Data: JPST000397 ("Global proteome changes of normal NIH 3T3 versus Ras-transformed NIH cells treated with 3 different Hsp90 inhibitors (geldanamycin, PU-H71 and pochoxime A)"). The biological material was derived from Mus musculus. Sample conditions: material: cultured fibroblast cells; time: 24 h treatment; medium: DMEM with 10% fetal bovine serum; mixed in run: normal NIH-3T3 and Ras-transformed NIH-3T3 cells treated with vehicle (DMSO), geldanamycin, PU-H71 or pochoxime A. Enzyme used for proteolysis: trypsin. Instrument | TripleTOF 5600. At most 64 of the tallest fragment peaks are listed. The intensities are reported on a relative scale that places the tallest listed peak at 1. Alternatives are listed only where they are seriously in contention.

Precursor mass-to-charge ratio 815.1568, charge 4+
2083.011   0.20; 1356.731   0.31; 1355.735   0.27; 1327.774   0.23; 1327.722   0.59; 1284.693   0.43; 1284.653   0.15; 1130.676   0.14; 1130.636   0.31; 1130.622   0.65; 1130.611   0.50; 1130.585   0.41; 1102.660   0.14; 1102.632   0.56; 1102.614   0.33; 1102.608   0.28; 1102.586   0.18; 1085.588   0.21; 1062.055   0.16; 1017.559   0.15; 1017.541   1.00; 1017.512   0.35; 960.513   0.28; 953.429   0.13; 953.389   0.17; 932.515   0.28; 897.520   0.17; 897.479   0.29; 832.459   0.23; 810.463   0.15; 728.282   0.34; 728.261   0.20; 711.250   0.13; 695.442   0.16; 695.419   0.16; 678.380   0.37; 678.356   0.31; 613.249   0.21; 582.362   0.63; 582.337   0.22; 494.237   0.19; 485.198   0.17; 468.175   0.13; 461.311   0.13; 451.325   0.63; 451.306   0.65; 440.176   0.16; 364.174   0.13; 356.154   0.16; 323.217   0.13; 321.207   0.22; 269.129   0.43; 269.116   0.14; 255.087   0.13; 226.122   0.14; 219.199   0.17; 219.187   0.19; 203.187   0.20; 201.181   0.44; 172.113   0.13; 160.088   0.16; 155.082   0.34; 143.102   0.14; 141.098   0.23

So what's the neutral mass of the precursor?
Neutral mass: 3256.598 Da; formula: (m/z − 1.00728) × 4.

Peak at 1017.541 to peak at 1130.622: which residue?
They sit 113.081 apart, and that matches leucine or isoleucine (L/I) (residue mass 113.084).

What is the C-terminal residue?
Lysine, i.e. K.

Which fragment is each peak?
- y1 +K(itraq8), 451.325
- y2 +M, 582.362
- y3 +L, 695.442
- y4 +D, 810.463
- b1 +(itraq8)-R, 461.311
- b4 +QEN, 832.459
- b5 +Q, 960.513
- b6 +G, 1017.541
- b7 +L, 1130.622
- b9 +PG, 1284.693
- b10 +A, 1355.735
- b10 2+, 678.380
- b17, 2083.011
- a5, 932.515
- a7, 1102.632
- PGNS internal, 356.154
- PGNSE internal, 485.198
- PGAPGN internal, 494.237
- b10 iso1, 1356.731

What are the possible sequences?
(itraq8)-RQENQGLPGAPGNSEQDFMSDLMK(itraq8)
Estimated probability: 99%

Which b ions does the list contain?
b1, b4, b5, b6, b7, b9, b10 and b17.

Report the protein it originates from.
Amyloid beta A4 precursor protein-binding family B member 1-interacting protein (Apbb1ip, Q8R5A3), residues 637 to 660.

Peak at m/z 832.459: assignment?
The peak at m/z 832.459 comes from b4, that is, the first 4 residues (RQEN), charge 1+.